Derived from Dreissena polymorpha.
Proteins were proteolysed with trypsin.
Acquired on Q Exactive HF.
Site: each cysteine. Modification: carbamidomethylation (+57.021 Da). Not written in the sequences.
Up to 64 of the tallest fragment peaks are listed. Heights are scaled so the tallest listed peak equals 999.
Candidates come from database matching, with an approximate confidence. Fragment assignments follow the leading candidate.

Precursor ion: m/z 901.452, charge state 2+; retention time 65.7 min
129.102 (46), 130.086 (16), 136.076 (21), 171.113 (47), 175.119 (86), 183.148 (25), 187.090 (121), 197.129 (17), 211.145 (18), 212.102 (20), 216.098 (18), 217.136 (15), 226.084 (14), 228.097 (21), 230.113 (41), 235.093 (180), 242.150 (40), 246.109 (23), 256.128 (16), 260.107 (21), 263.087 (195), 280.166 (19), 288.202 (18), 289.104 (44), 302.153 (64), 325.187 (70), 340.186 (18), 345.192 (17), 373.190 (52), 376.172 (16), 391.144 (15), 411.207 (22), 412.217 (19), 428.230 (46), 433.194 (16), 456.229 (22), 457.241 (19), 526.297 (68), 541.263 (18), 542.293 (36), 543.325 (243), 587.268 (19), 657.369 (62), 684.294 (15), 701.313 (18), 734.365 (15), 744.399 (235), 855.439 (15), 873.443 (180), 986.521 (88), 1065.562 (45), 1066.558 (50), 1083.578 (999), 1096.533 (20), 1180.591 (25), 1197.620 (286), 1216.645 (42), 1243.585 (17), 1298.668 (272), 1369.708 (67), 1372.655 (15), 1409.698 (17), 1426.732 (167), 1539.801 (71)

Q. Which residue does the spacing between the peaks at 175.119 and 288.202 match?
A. With a residue mass of 113.084, leucine or isoleucine (L/I) matches the gap of 113.083.

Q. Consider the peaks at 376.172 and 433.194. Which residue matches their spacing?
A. Here the gap is 57.022, a match for glycine (G) with its residue mass of 57.021.

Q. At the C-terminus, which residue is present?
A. Arginine, R.

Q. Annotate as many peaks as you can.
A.
y1 +R: 175.119
y2 +I: 288.202
y5 +PGT: 543.325
y6 +N: 657.369
y7 +S: 744.399
y8 +E: 873.443
y9 +L: 986.521
y10 +P: 1083.578
y10^2: 542.293
y11 +N: 1197.620
y12 +T: 1298.668
y13 +A: 1369.708
y14 +G: 1426.732
y15 +L: 1539.801
b2 +MM: 263.087
b3 +L: 376.172
b4 +G: 433.194
y5-NH3: 526.297
y8-H2O: 855.439
y10-H2O: 1065.562
y10-NH3: 1066.558
y11-NH3: 1180.591
y14-NH3: 1409.698
b6-H2O: 587.268
b7-H2O: 701.313
a2: 235.093
int LG: 171.113
int PL-CO: 183.148
int PL: 211.145
int NP: 212.102
int TN: 216.098
int GAT: 230.113
int LGA: 242.150
int PGT: 256.128
int MLG: 302.153
int NPL: 325.187
int PLE: 340.186
int MLGA: 373.190
int PLESN: 541.263

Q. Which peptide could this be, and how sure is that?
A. MMLGATNPLESNPGTIR
Posterior probability: 99%